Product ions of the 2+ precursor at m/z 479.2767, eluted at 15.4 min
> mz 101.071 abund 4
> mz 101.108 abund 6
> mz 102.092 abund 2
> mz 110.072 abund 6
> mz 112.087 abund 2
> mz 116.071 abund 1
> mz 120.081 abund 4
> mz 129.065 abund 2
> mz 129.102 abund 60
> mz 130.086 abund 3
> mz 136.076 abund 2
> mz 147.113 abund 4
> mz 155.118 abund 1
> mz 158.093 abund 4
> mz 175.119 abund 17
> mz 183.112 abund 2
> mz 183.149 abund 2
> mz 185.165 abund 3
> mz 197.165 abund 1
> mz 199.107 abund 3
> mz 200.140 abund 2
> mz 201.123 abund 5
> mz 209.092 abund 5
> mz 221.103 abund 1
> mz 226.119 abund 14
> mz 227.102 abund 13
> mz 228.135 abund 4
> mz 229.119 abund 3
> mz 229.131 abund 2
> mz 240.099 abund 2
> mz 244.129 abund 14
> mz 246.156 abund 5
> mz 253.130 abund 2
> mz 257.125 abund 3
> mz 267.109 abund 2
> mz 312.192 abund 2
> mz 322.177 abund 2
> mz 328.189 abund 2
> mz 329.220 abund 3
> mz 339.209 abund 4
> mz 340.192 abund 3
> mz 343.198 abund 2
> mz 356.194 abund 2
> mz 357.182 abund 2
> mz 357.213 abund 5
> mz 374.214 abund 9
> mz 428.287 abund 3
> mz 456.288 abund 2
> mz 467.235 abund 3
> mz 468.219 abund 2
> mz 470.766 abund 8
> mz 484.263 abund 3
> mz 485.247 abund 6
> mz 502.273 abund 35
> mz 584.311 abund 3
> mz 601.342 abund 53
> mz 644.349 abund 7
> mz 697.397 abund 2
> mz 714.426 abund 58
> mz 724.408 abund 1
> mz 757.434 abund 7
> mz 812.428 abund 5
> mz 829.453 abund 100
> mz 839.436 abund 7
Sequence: KDIVQQAR, probability 99%
Chemical formula: C40H72N14O13
Mass error: -1.5 ppm
Share of listed intensity explained: 71%
Bond coverage: 7 of 7
Neutral mass: 956.539 Da
Residues whose order the peaks leave open: none
Interpreted peaks:
- immonium Q, 101.071
- a1, 101.108
- immonium R-NH3, 112.087
- y1-NH3, 158.093
- y1, 175.119
- int(VQ-CO), 200.140
- int(DI-CO), 201.123
- b2-H2O, 226.119
- b2-NH3, 227.102
- int(VQ), 228.135
- int(DI), 229.119
- y2-NH3, 229.131
- b2, 244.129
- y2, 246.156
- int(QQ), 257.125
- int(DIV), 328.189
- a3, 329.220
- int(VQQ), 356.194
- b3, 357.213
- y3, 374.214
- parent-NH3++, 470.766
- y4-H2O, 484.263
- y4-NH3, 485.247
- y4, 502.273
- y5-NH3, 584.311
- y5, 601.342
- y6-NH3, 697.397
- y6, 714.426
- y7-NH3, 812.428
- y7, 829.453

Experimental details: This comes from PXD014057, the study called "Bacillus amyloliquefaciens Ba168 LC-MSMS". Sample from Bacillus amyloliquefaciens. Culture supernatant proteins precipitated with ammonium sulfate, FASP digestion with trypsin, C18 desalting; nanoLC-MS/MS on C18 (60 min gradient) with Q Exactive, positive mode, data-dependent top10 HCD. Experimental condition: strain: Ba168 (CGMCC 6462); material: culture supernatant proteins; medium: inorganic nitrogen medium (glucose, ammonium sulfate); time: 72 h; extract: ammonium sulfate precipitate, tryptic digest. Proteins were proteolysed with trypsin. Spectra were acquired on Q Exactive.